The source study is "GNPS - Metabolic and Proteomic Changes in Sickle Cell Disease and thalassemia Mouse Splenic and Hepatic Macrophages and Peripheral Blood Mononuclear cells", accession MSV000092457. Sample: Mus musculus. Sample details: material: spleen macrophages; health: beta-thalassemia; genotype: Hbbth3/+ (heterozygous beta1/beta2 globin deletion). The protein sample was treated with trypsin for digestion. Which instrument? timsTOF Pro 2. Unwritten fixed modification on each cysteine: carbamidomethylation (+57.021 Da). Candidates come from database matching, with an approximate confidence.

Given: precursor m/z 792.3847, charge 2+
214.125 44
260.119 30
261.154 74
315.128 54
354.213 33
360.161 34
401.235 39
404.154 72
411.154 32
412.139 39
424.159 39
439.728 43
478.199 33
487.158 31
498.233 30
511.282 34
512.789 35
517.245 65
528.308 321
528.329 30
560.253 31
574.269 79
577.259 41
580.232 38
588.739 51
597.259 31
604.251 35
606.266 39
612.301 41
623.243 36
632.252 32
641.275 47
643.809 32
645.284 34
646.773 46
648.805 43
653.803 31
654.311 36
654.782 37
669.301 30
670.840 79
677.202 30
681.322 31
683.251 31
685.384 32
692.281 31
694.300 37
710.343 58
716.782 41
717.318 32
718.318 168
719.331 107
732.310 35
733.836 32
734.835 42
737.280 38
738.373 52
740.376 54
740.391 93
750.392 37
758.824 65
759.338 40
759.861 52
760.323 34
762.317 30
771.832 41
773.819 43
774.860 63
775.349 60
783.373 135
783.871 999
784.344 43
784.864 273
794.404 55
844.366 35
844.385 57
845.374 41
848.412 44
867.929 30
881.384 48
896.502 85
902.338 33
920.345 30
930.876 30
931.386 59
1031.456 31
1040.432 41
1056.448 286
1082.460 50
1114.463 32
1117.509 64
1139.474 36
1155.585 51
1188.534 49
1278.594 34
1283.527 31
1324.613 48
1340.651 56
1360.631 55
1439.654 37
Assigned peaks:
  261.15 y2
  528.31 y5
  740.39 y7
  896.50 y8
  1155.59 y10
  1340.65 y12
  670.84 y12²⁺
  315.13 b3
  844.37 b7
  1056.45 b9
  719.33 b13²⁺
  511.28 y5-NH3
  411.15 b4-H2O
  412.14 b4-NH3
  597.26 b11-NH3²⁺
  653.80 b12-NH3²⁺
  783.37 prec-H2O²⁺
  783.87 prec-NH3²⁺
  654.31 b12-NH3²⁺ iso1
Best hit: QDANCVRPDGPLNK 0.99
PTMs: only the fixed ones
Molecular formula: C64H106N22O23S
Precursor mass error: +1.7 ppm
Residues whose order the peaks leave open: Q1-D2, C5-V6, P8-D9, G10-L12